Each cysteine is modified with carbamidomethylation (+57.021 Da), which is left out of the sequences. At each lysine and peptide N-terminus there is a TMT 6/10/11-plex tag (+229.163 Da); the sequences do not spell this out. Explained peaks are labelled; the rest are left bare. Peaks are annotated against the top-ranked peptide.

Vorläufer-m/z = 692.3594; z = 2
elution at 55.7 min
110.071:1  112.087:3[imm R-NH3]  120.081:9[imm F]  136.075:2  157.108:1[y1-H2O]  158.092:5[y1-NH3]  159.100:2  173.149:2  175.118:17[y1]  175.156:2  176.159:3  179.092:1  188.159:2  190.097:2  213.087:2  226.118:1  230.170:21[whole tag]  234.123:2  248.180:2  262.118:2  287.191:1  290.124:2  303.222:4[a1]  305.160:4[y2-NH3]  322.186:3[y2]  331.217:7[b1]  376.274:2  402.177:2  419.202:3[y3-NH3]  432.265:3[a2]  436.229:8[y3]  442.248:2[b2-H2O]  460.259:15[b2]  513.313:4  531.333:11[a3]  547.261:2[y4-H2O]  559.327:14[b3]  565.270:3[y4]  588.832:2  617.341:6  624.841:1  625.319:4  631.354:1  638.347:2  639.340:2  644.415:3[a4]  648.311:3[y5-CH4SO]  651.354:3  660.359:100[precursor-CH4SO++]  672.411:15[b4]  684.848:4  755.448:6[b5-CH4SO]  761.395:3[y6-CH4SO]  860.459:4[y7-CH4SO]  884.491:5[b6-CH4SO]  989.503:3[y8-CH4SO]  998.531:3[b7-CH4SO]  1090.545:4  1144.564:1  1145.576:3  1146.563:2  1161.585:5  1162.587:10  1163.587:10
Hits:
- TEVLM[+15.9949]ENFR	firm
Precursor mass error: -1.8 ppm
Bond coverage: 8 of 8
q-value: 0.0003
Measured neutral mass: 1382.704 Da

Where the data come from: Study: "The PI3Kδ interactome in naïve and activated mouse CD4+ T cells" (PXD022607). The specimen is from Mus musculus. The digest was prepared with trypsin. The instrument was Q Exactive Plus, and the fragmentation method was HCD.